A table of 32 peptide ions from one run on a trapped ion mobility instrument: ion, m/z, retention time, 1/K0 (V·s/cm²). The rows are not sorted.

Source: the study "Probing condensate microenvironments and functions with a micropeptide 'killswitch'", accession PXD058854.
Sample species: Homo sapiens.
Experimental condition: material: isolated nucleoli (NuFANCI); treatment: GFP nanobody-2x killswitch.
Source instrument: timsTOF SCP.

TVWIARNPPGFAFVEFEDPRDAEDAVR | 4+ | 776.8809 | 50.7 min | 1.008
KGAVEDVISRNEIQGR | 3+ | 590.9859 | 23.8 min | 0.834
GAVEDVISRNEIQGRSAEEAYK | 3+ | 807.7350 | 29.0 min | 0.989
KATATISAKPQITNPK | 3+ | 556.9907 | 17.1 min | 0.894
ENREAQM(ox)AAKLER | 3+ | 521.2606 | 12.6 min | 0.820
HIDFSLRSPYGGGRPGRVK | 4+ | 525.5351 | 26.2 min | 0.845
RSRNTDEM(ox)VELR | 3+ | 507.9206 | 18.0 min | 0.799
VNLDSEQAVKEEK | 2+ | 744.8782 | 17.2 min | 1.037
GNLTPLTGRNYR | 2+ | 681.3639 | 21.7 min | 0.948
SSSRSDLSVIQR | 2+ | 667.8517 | 19.5 min | 0.983
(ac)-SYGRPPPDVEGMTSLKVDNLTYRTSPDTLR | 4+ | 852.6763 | 41.4 min | 1.081
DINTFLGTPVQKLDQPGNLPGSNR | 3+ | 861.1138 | 45.1 min | 0.966
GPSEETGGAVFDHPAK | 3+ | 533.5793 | 19.4 min | 0.830
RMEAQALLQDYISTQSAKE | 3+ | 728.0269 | 42.5 min | 0.966
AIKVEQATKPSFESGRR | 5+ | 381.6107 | 17.6 min | 0.741
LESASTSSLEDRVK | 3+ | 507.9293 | 21.0 min | 0.792
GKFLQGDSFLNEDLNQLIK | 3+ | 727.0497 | 51.2 min | 0.907
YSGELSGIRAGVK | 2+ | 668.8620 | 23.2 min | 0.996
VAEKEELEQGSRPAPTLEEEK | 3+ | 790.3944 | 20.6 min | 0.950
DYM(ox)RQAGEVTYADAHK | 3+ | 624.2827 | 16.2 min | 0.891
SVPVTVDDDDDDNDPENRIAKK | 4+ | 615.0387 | 23.0 min | 0.819
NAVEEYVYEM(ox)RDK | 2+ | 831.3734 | 25.1 min | 1.103
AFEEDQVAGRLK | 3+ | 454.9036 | 24.0 min | 0.759
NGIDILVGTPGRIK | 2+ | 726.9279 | 38.4 min | 1.051
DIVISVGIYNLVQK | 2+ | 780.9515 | 53.4 min | 1.117
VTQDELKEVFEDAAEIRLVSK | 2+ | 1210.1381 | 51.7 min | 1.404
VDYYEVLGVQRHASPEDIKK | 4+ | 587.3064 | 31.6 min | 0.827
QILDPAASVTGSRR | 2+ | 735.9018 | 26.5 min | 1.024
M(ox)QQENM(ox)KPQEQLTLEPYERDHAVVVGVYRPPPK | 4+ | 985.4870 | 33.3 min | 1.135
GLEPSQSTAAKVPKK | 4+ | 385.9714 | 14.3 min | 0.718
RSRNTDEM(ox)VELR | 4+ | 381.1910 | 13.1 min | 0.725
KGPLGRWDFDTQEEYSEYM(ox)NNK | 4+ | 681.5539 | 34.4 min | 0.912